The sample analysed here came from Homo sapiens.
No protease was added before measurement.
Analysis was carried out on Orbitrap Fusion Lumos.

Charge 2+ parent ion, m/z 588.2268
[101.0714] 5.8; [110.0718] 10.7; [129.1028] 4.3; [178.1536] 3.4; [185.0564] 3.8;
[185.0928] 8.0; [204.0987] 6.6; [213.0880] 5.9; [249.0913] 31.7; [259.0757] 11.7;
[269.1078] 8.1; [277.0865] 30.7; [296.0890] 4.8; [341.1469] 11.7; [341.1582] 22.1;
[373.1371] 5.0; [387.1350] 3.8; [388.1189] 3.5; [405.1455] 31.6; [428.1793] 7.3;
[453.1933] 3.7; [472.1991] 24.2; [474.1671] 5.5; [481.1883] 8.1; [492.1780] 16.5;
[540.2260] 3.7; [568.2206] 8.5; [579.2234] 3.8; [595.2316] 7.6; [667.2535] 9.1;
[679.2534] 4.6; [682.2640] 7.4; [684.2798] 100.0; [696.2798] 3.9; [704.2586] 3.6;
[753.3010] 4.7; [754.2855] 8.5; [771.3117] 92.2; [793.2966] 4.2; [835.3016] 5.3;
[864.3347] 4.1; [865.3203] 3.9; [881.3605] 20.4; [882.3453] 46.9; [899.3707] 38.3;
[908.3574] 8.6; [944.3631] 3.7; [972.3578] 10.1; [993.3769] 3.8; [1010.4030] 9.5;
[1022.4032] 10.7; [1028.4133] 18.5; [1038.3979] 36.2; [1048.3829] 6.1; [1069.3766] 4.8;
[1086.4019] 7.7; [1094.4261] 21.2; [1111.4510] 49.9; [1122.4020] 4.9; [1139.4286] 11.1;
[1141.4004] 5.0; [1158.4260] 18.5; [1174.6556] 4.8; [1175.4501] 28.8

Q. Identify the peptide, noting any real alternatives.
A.
  M(+15.99)EQSPDMHNA (confidence 0.99)

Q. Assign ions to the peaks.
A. 684.2798 = y6, 771.3117 = y7, 882.3453 = y8-NH3, 899.3707 = y8, 249.0913 = a2, 405.1455 = b3, 277.0865 = b2, 1175.4501 = prec, 472.1991 = y4, 341.1582 = y3, 881.3605 = y8-H2O, 1028.4133 = y9, 492.1780 = b4, 341.1469 = b3-CH4SO, 259.0757 = b2-H2O, 110.0718 = imm H, 1022.4032 = b9-CH4SO, 972.3578 = b8, 1010.4030 = y9-H2O, 667.2535 = y6-NH3, 908.3574 = b8-CH4SO, 754.2855 = y7-NH3, 481.1883 = internal-PDMH, 269.1078 = internal-MH, 185.0928 = internal-SP, 1086.4019 = b9, 595.2316 = internal-PDMHN, 428.1793 = b4-CH4SO, 204.0987 = y2, 213.0880 = b2-CH4SO, 101.0714 = imm Q, 474.1671 = b4-H2O, 835.3016 = b7, 1069.3766 = b9-NH3, 753.3010 = y7-H2O, 579.2234 = prec-H2O++, 387.1350 = b3-H2O, 944.3631 = a8, 704.2586 = b6, 388.1189 = b3-NH3

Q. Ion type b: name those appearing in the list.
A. b2, b3, b4, b6, b7, b8 and b9.